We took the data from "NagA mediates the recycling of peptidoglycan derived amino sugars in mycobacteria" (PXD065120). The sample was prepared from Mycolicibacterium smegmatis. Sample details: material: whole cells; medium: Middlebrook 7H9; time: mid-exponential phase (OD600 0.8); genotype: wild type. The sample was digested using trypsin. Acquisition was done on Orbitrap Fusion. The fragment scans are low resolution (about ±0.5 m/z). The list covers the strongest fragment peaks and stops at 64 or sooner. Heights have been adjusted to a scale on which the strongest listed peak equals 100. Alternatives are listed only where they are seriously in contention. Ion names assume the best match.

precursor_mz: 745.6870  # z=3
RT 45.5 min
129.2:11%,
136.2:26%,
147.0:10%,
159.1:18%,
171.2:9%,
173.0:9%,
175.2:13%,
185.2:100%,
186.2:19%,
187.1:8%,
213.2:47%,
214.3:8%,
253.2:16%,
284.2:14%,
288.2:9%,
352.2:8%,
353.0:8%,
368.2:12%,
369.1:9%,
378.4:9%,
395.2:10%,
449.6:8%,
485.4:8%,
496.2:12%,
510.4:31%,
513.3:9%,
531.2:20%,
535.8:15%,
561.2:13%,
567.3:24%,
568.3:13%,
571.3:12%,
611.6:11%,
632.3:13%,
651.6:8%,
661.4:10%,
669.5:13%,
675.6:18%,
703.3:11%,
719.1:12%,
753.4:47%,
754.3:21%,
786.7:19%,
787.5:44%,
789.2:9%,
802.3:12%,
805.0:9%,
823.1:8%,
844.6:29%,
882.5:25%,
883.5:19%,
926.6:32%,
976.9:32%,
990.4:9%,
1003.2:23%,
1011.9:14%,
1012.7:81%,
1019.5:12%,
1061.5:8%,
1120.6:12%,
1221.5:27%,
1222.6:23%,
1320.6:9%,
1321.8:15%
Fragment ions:
175.2,y1 +R
395.2,y3 +GY
496.2,y4 +T
567.3,y5 +A
753.4,y6 +W
882.5,y7 +E
1019.5,y8 +H
510.4,y8^2
1120.6,y9 +T
561.2,y9^2
1221.5,y10 +T
611.6,y10^2
1320.6,y11 +V
786.7,y13^2 +HD
844.6,y14^2 +D
1011.9,y17^2 +ATY
1061.5,y18^2 +V
213.2,b2 +LV
185.2,a2
284.2,b3 or y5^2
136.2,immonium Y
159.1,immonium W
754.3,y6 isotope
1222.6,y10 isotope
Hits: {"LVATYDHDVTTHEWATGYR": "firm, 99%"}
PTMs: none
Matched intensity: 48%
Bond coverage: 14 of 18
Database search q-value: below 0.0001
Protein's organism: Mycolicibacterium smegmatis
Measured neutral mass: 2234.039 Da